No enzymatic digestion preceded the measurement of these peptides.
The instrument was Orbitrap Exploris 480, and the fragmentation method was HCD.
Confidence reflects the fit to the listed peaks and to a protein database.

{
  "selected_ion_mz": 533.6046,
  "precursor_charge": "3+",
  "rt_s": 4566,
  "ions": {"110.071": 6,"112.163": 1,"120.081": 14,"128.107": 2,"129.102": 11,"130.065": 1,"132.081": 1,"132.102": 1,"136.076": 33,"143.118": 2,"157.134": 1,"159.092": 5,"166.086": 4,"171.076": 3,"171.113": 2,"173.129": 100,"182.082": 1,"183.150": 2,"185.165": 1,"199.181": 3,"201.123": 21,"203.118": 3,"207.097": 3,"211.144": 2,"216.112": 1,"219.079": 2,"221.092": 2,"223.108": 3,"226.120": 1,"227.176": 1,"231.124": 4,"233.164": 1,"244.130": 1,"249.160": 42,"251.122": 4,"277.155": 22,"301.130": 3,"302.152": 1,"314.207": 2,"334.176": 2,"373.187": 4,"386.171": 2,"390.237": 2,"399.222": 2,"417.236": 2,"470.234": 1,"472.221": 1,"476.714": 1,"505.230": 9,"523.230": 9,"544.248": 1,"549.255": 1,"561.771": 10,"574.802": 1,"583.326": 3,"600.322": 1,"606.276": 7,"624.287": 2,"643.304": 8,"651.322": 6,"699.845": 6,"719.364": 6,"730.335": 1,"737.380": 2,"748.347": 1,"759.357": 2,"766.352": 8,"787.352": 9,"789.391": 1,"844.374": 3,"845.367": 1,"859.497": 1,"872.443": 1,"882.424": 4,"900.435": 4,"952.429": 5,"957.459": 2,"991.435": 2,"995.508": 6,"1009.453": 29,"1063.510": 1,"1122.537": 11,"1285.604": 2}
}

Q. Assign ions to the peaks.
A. 110.071 = Imm-H, 120.081 = Imm-F, 136.076 = Imm-Y, 143.118 = int. IG-CO, 159.092 = Imm-W, 166.086 = y1, 171.113 = int. IG, 173.129 = a2, 199.181 = int. LL-CO, 201.123 = b2, 221.092 = int. YG, 223.108 = y2, 227.176 = int. LL, 244.130 = int. DK, 249.160 = int. LY-CO, 277.155 = int. LY, 301.130 = int. HY, 314.207 = b3, 334.176 = int. YIG, 386.171 = y3, 390.237 = int. LLY, 472.221 = int. IGWD, 505.230 = y8++, 523.230 = y4, 544.248 = int. DKHY, 561.771 = y9++, 643.304 = y10++, 651.322 = y5, 699.845 = y11++, 748.347 = y6-H2O, 766.352 = y6, 952.429 = y7, 991.435 = y8-H2O, 1009.453 = y8, 1122.537 = y9, 1285.604 = y10

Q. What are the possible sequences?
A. SLLYIGWDKHYGF [0.99]

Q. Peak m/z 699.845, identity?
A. At m/z 699.845 the ion is y11++, which denotes the last 11 residues (LYIGWDKHYGF), charge 2+.